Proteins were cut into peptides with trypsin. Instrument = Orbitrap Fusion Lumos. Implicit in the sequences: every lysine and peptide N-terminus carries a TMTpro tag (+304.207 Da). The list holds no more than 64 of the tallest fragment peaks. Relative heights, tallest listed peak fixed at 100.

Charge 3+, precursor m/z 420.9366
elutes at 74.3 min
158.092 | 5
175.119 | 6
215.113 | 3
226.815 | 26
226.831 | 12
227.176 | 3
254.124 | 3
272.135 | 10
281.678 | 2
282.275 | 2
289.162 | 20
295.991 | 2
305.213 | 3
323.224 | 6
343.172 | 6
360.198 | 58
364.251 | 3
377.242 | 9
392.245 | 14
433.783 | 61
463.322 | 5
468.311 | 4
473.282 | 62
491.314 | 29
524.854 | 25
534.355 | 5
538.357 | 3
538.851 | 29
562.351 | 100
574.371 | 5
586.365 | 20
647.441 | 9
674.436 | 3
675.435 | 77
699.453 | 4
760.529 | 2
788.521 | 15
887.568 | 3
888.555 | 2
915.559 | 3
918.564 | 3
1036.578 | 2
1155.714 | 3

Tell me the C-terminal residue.
R, that is, arginine.

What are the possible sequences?
SVALILAGGR
Probability: 99%

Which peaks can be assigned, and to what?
{"175.119": "y1", "289.162": "y3", "360.198": "y4", "473.282": "y5", "586.365": "y6", "699.453": "y7", "392.245": "b1", "491.314": "b2", "562.351": "b3", "675.435": "b4", "788.521": "b5", "158.092": "y1-NH3", "215.113": "y2-NH3", "272.135": "y3-NH3", "343.172": "y4-NH3", "364.251": "a1", "463.322": "a2", "534.355": "a3", "647.441": "a4", "227.176": "internal LI", "305.213": "cleaved tag"}

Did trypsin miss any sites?
Count: 0.

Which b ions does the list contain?
b1, b2, b3, b4 and b5.

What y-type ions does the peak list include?
y1, y3, y4, y5, y6 and y7.

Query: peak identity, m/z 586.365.
The ion observed at m/z 586.365 is y6. It represents the last 6 residues (ILAGGR), charge 1+.